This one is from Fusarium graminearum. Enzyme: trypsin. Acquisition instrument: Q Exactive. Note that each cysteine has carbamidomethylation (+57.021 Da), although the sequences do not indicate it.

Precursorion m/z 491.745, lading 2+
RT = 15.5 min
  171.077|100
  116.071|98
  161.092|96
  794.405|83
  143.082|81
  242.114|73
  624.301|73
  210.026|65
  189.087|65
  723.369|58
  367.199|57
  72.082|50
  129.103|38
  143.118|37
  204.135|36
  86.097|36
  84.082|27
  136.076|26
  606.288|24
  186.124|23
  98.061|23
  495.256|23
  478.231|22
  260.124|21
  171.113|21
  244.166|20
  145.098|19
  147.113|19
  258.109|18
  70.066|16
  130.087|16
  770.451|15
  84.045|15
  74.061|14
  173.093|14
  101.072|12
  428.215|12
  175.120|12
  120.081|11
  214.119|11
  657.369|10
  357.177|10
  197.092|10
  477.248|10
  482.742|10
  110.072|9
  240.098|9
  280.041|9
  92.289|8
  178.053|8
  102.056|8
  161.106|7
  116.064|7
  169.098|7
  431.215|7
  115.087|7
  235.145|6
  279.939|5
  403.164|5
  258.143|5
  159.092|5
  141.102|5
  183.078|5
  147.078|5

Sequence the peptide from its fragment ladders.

Neutral mass 981.475 Da (precursor m/z 491.745, 2+).

From the C-terminus, the y series, with water plus one proton (19.018) as its origin:
y1 147.113: +128.095 = K
y2 204.135: +57.022 = G
y3 367.199: +163.064 = Y
y4 495.256: +128.057 = Q
y5 624.301: +129.045 = E
y6 723.369: +99.068 = V
y7 794.405: +71.036 = A
From the last y ion to the intact peptide (MH+): 188.08 = a gap that may be G + M, or S + T (this step gives no order)

In the b series, reading runs from the N-terminus and begins at a proton (1.007):
b2 189.087: +188.080 = a gap that may be G + M, or S + T (this step gives no order)
b3 260.124: +71.037 = A

What the steps support is <188.080>AVEQYGK; they leave the rest open.

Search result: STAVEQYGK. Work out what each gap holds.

188.080 = ST (calculated 188.080)
Whole peptide: calculated 981.477 Da, measured 981.475.

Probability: 0.99
Labelled peaks: 147.113 [y1], 204.135 [y2], 367.199 [y3], 495.256 [y4], 624.301 [y5], 723.369 [y6], 794.405 [y7], 189.087 [b2], 260.124 [b3], 129.103 [y1-H2O], 130.087 [y1-NH3], 186.124 [y2-H2O], 477.248 [y4-H2O], 478.231 [y4-NH3], 606.288 [y5-H2O], 171.077 [b2-H2O], 242.114 [b3-H2O], 161.092 [a2], 482.742 [p-H2O^2+], 143.118 [internal AV-CO], 145.098 [internal TA-CO], 171.113 [internal AV], 173.093 [internal TA], 240.098 [internal EQ-H2O], 258.109 [internal EQ], 357.177 [internal VEQ], 428.215 [internal AVEQ], 72.082 [immonium V], 74.061 [immonium T], 84.045 [immonium E-H2O], 84.082 [immonium K-NH3], 101.072 [immonium Q], 102.056 [immonium E], 136.076 [immonium Y]